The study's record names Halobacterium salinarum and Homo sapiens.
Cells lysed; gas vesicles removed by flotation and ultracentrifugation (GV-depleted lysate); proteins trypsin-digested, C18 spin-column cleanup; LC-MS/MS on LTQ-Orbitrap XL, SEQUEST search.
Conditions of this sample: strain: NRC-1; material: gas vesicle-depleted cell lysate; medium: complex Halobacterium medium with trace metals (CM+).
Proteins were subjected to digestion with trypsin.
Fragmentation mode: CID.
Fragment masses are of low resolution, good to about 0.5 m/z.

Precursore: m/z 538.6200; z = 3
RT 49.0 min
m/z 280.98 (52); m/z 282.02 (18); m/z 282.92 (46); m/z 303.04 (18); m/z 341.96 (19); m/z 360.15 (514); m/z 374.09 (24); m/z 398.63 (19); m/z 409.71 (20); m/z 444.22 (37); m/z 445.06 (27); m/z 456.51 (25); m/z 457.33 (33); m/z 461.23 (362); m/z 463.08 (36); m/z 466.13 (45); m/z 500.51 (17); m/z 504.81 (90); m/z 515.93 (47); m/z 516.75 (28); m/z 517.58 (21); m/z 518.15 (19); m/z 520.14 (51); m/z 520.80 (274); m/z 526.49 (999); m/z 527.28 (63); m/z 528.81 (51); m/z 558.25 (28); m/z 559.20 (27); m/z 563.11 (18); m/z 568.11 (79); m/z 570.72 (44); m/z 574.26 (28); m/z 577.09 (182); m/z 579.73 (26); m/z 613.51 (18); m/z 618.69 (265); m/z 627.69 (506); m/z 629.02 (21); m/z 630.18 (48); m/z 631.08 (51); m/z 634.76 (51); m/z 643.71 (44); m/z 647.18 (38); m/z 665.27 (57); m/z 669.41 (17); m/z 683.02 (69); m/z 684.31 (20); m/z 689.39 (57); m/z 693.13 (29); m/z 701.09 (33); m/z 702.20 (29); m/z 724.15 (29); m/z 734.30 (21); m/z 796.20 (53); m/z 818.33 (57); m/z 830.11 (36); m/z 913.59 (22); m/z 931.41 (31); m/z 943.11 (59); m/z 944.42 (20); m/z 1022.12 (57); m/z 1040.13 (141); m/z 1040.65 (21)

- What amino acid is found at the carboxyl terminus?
  Residue: arginine (R).

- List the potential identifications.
  1. EVVQNILEDLTGQR (confidence 0.99)

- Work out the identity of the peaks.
  360.15	y(3) +GQR
461.23	y(4) +T
574.26	y(5) +L
689.39	y(6) +D
818.33	y(7) +E
409.71	y(7)^2
931.41	y(8) +L
579.73	y(10)^2 +NI
520.80	b(9)^2
577.09	b(10)^2 +L
627.69	b(11)^2 +T
665.27	b(6)-H2O
618.69	b(11)-H2O^2

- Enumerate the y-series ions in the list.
  y3, y4, y5, y6, y7, y8 and y10.